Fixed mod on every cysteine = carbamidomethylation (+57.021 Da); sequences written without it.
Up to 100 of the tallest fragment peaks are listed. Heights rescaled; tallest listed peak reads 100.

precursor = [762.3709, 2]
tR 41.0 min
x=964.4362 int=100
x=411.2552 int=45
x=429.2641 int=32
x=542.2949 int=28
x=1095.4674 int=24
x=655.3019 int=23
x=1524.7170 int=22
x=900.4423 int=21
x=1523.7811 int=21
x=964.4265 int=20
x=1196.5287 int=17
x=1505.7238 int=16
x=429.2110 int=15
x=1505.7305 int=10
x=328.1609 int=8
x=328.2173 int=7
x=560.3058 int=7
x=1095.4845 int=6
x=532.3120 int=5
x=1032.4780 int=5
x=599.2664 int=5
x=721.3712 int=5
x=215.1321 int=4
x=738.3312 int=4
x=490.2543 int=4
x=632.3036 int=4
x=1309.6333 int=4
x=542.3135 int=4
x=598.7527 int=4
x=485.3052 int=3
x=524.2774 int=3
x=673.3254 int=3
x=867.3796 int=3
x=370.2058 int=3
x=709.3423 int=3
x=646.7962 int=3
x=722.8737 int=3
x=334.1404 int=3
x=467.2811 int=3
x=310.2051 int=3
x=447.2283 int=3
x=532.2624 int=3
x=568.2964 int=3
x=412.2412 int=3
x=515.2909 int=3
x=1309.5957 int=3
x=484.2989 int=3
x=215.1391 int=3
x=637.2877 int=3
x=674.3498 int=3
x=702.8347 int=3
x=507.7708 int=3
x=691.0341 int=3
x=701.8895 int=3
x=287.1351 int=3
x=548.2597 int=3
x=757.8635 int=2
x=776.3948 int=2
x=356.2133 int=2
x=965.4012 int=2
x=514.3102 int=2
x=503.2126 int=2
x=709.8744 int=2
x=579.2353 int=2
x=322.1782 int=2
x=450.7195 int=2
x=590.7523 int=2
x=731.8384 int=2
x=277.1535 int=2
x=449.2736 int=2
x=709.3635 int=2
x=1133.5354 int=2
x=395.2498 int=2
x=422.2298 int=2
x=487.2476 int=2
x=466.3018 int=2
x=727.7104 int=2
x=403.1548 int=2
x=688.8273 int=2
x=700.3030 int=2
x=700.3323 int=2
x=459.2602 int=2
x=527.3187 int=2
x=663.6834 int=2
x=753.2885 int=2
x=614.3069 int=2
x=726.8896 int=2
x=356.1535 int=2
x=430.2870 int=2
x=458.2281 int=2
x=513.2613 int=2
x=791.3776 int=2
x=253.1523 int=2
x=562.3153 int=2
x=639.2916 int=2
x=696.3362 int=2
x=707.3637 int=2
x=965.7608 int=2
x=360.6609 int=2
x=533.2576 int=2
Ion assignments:
490.2543: y4+
637.2877: y5+
738.3312: y6+
867.3796: y7+
964.4362: y8+
1095.4845: y9+
1196.5287: y10+
598.7527: y10++
1309.5957: y11+
655.3019: y11++
215.1391: b2+
328.2173: b3+
429.2641: b4+
560.3058: b5+
287.1351: y2-NH3+
360.6609: y6-H2O++
646.7962: y11-NH3++
702.8347: y12-H2O++
310.2051: b3-H2O+
411.2552: b4-H2O+
542.2949: b5-H2O+
532.3120: a5+
334.1404: int. M(ox)SV
459.2602: int. ILTM
Putative peptide: TILTMPETM(ox)SVER, firm, 99%
Modified residues: oxidation on M9 | Theoretical neutral mass: 1522.7371 Da | Matched intensity: 49% | Bond coverage: 8 of 12 | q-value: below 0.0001 | Observed mass: 1522.727 Da | Order not fixed by the main ion series: T1-I2, S10-R13

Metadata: Enzyme: trypsin.